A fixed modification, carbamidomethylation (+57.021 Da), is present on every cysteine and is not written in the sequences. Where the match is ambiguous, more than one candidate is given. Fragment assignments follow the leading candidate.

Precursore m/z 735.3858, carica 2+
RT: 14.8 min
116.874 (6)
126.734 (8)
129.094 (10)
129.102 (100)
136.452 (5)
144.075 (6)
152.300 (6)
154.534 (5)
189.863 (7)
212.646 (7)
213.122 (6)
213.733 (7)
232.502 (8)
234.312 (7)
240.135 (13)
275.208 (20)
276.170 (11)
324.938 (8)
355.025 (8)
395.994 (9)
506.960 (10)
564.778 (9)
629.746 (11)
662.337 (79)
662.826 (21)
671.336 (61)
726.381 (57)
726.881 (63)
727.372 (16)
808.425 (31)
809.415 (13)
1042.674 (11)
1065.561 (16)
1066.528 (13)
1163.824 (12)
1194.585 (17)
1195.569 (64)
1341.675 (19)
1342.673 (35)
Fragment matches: y1-H2O = 129.10, y2 = 275.21, b2 = 276.17, b10(2+) = 662.34, y10-NH3(2+) = 662.83, y10(2+) = 671.34, parent-H2O(2+) = 726.38, parent-NH3(2+) = 726.88, y6 = 808.43, b6 = 809.42, y8 = 1065.56, b8 = 1066.53, y9 = 1194.59, b9 = 1195.57, y10 = 1341.68
Best match: KFEEKFEQEKK (0.99)
Modifications: none
Precursor mass error: +0.6 ppm
Explained intensity: 72%
Bonds covered: 8 of 10
Taxon: Homo sapiens
Precursor neutral mass: 1468.757 Da
Order not shown by the fragments: E4-K5, E7-Q8

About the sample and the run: Organism of origin: Homo sapiens. Digestion protease: trypsin. How were the ions fragmented? By HCD.